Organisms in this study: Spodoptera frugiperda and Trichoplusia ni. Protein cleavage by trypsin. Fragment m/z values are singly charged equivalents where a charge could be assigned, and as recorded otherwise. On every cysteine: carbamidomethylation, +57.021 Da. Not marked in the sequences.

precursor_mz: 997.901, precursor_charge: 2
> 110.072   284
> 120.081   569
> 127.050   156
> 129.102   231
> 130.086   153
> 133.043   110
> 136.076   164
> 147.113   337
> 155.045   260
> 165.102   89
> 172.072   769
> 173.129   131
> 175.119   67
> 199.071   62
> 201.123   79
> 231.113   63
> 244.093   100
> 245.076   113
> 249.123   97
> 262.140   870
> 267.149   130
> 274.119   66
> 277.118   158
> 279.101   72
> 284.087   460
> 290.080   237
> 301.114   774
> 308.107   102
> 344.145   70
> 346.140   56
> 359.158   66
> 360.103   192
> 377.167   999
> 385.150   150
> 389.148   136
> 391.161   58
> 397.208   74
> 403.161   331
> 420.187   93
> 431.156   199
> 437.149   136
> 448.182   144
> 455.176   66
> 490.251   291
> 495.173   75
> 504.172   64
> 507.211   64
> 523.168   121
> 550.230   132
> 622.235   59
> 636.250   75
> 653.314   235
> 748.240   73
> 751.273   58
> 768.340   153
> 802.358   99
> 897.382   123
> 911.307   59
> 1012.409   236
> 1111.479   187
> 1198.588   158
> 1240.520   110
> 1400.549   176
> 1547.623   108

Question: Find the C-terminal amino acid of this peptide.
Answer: Lysine, symbol K.

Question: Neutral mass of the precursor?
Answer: A neutral mass of 1993.787 Da follows from (m/z − 1.00728) × 2.

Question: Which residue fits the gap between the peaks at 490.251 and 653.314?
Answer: Taking the difference yields 163.063, in agreement with tyrosine (Y), residue mass 163.063.

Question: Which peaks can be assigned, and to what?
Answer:
147.113 → y(1) +K
262.140 → y(2) +D
377.167 → y(3) +N[+0.9840]
490.251 → y(4) +I
653.314 → y(5) +Y
768.340 → y(6) +D
897.382 → y(7) +E
1012.409 → y(8) +D
1111.479 → y(9) +V
1240.520 → y(10) +E
1400.549 → y(11) +C
1547.623 → y(12) +F
172.072 → b(2) +GN
301.114 → b(3) +E
448.182 → b(4) +F
129.102 → y(1)-H2O
130.086 → y(1)-NH3
359.158 → y(3)-H2O
155.045 → b(2)-NH3
284.087 → b(3)-NH3
431.156 → b(4)-NH3
420.187 → a(4)
244.093 → internal NE
245.076 → internal DE
249.123 → internal EF-CO
277.118 → internal EF
290.080 → internal CE
308.107 → internal FC
344.145 → internal EVD
360.103 → internal DED
389.148 → internal CEV
391.161 → internal NEF
437.149 → internal FCE
455.176 → internal FFC
504.172 → internal CEVD
507.211 → internal DYIN[+0.9840]
523.168 → internal DEDY
120.081 → imm. F
133.043 → imm. C(cam)
136.076 → imm. Y

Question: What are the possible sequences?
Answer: GNEFFCEVDEDYIN[+0.9840]DK (0.99)

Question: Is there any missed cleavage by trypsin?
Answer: None present.